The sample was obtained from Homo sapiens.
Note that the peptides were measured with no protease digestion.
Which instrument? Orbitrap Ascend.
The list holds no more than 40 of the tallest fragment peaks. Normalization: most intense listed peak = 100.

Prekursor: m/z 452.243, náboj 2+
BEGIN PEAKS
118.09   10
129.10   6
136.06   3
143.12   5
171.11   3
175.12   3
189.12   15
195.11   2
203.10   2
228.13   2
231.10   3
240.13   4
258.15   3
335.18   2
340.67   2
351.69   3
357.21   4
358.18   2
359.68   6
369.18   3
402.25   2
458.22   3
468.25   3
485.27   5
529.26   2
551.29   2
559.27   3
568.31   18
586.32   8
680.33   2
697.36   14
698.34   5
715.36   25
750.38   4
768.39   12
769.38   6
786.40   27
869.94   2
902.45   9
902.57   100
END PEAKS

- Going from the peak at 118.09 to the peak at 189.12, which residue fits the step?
  They sit 71.03 apart, and that matches alanine (A) (residue mass 71.04).

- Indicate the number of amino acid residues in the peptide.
  Its length is 8 residues.

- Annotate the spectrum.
  118.09 -> y1, 189.12 -> y2, 258.15 -> b2, 357.21 -> b3, 485.27 -> b4, 586.32 -> b5, 715.36 -> b6, 358.18 -> b6 2+, 786.40 -> b7, 171.11 -> y2-H2O, 529.26 -> y5-H2O, 240.13 -> b2-H2O, 468.25 -> b4-NH3, 568.31 -> b5-H2O, 697.36 -> b6-H2O, 698.34 -> b6-NH3, 768.39 -> b7-H2O, 769.38 -> b7-NH3, 203.10 -> TE-CO internal, 228.13 -> VQ internal, 231.10 -> TE internal, 458.22 -> EVQT internal

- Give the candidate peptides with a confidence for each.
  KEVQTEAV - almost certain, 99%

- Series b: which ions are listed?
  b2, b3, b4, b5, b6 and b7.

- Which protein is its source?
  Filamin A-interacting protein 1-like (FILIP1L, Q4L180), residues 798 to 805.